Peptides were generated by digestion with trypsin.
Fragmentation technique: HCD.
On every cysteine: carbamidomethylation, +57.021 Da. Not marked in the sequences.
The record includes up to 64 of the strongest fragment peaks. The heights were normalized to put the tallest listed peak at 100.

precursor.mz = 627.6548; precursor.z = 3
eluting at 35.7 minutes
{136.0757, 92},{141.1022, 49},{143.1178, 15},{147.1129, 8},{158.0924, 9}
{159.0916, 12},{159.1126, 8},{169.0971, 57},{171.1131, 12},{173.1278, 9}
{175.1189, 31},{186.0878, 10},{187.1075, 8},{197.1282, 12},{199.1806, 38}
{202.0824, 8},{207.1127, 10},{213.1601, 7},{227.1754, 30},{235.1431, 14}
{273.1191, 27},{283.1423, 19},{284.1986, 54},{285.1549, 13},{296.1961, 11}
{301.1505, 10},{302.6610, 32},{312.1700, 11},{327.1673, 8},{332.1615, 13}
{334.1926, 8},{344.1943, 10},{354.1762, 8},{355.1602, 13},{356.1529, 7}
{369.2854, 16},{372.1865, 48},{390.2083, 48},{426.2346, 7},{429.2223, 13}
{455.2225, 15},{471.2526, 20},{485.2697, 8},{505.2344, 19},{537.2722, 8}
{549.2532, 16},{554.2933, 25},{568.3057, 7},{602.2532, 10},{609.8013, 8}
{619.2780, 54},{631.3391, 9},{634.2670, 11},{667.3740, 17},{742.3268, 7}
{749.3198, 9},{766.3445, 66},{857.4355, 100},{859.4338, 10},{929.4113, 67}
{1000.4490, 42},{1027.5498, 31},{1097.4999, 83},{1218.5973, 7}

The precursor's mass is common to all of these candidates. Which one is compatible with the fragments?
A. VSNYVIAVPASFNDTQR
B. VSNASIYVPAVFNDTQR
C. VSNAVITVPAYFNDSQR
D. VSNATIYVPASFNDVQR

Candidate C, VSNAVITVPAYFNDSQR.

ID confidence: near certain
Assigned peaks:
y1+	175.1189
y3+	390.2083
y4+	505.2344
y5+	619.2780
y6+	766.3445
y7+	929.4113
y8+	1000.4490
y9+	1097.4999
y9++	549.2532
b2+	187.1075
b3+	301.1505
b4+	372.1865
b5+	471.2526
y1-NH3+	158.0924
y5-NH3+	602.2532
y6-NH3+	749.3198
b2-H2O+	169.0971
b3-H2O+	283.1423
b4-H2O+	354.1762
b4-NH3+	355.1602
b7-H2O+	667.3740
a2+	159.1126
a4+	344.1943
internal AV-CO	143.1178
internal AV	171.1131
internal NA	186.0878
internal VP	197.1282
internal SN	202.0824
internal VI	213.1601
internal SNA	273.1191
internal AVI	284.1986
internal NAV	285.1549
internal PAY	332.1615
imm Y	136.0757